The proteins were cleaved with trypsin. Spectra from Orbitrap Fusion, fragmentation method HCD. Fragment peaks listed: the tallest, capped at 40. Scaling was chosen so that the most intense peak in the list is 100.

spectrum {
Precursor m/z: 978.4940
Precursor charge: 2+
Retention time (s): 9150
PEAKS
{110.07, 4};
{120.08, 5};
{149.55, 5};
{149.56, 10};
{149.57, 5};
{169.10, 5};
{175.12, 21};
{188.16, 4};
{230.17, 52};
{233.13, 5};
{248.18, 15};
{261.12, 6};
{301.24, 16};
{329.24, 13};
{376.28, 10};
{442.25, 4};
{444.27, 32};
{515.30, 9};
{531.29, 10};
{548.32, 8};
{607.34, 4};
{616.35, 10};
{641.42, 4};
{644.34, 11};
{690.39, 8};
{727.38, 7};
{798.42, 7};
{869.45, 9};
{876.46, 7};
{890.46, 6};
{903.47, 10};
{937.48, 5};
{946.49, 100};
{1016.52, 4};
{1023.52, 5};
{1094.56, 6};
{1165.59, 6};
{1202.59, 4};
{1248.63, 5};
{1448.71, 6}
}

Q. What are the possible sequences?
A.
  [+229.1629]-VDAEM[+15.9949]AAFGEAAPYLR - very high, 99%

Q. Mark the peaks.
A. precursor-CH4SO++ = 946.49, whole tag = 230.17, b2+ = 444.27, y1+ = 175.12, a1+ = 301.24, b1+ = 329.24, b4+ = 644.34, a4+ = 616.35, y4-NH3+ = 531.29, b7-CH4SO+ = 869.45, b3+ = 515.30, y6+ = 690.39, y4+ = 548.32, b5-CH4SO+ = 727.38, b6-CH4SO+ = 798.42, y8+ = 876.46, y10+ = 1094.56, y14-CH4SO+ = 1448.71, y11+ = 1165.59, immonium F = 120.08, y9+ = 1023.52, b8-CH4SO+ = 1016.52, b10-CH4SO+ = 1202.59

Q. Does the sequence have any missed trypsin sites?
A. It has none.

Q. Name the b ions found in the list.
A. b1, b2, b3 and b4.

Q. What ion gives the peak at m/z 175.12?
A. m/z 175.12 = y1+; the last residue (R), charge 1+.